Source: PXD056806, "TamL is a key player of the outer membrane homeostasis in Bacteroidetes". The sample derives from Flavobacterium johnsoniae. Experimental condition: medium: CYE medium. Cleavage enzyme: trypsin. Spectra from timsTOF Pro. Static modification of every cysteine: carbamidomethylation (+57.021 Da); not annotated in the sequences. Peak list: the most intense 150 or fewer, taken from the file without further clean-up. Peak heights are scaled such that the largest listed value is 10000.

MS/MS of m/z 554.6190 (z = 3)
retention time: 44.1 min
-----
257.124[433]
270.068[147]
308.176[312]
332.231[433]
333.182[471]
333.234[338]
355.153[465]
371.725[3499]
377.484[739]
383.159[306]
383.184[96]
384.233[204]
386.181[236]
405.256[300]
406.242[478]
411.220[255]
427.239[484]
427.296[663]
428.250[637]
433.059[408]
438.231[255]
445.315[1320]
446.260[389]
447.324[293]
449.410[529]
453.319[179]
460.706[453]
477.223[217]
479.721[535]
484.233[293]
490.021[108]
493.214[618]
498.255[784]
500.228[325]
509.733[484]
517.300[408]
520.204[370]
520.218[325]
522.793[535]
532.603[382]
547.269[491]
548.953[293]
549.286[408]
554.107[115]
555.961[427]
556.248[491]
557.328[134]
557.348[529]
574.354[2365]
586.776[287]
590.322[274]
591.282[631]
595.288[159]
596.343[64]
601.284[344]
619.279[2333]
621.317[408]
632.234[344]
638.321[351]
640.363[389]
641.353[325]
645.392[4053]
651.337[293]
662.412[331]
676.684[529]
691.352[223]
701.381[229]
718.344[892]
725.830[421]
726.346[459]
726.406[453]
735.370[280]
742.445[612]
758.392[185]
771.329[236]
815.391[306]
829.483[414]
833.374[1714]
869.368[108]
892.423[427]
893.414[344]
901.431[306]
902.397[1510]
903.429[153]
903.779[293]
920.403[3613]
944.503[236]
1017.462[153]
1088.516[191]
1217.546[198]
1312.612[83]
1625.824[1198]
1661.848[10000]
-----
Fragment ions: y3 (332.231), y4 (445.315), y5 (574.354), y6 (645.392), y7 (742.445), y7++ (371.725), y8 (829.483), y9 (944.503), y12++ (640.363), b3 (270.068), b4 (383.159), b5 (520.218), b6 (619.279), b7 (718.344), b8 (833.374), b9 (920.403), b9++ (460.706), b10 (1017.462), b11 (1088.516), b12 (1217.546), y5-NH3 (557.328), y8-H2O++ (406.242), b6-H2O (601.284), b9-H2O (902.397), b10-H2O++ (500.228), b13-H2O (1312.612), precursor-NH3+++ (548.953), precursor (1661.848), internal-PAEI (411.220), internal-EIGK (428.250), internal-PAEIGK (596.343), precursor-NH3+++ 13C (549.286)
Likeliest peptide: DN(-17.03)GIHVVDSPAEIGKK
Conf.: likely
Not ruled out: none
Observed mass: 1660.835 Da